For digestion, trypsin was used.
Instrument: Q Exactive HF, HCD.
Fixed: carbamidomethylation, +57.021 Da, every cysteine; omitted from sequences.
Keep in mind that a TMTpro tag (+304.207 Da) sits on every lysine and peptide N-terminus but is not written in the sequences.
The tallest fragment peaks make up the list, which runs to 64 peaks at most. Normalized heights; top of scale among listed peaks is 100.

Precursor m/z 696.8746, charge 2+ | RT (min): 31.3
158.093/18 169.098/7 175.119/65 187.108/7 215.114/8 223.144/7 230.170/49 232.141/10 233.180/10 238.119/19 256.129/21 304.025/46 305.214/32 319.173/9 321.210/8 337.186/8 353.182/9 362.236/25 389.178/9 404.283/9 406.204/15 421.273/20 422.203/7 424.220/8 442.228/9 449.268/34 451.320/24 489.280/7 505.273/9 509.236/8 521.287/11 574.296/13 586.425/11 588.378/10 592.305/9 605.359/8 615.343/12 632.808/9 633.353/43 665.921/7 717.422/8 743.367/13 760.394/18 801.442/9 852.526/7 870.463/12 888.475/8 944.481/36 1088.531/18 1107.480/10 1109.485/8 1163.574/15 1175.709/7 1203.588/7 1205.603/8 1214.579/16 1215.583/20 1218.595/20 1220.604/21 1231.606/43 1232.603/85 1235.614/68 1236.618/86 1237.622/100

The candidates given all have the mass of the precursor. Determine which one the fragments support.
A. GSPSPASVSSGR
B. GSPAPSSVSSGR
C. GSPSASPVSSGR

A, i.e. GSPSPASVSSGR.

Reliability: high, 99%
Ions assigned:
- 158.093: y(1)-NH3
- 175.119: y(1)
- 215.114: y(2)-NH3
- 232.141: y(2)
- 238.119: SPA-H2O internal
- 256.129: SPA internal
- 305.214: tag ion
- 319.173: y(3)
- 353.182: PSPA internal
- 362.236: b(1)
- 389.178: y(4)-NH3
- 406.204: y(4)
- 421.273: a(2)
- 424.220: y(9)^2
- 442.228: PASVS internal
- 449.268: b(2)
- 505.273: y(5)
- 574.296: y(6)-H2O
- 592.305: y(6)
- 605.359: a(4)
- 615.343: b(4)-H2O
- 633.353: b(4)
- 743.367: y(8)-NH3
- 760.394: y(8)
- 801.442: b(6)
- 870.463: b(7)-H2O
- 888.475: b(7)
- 944.481: y(10)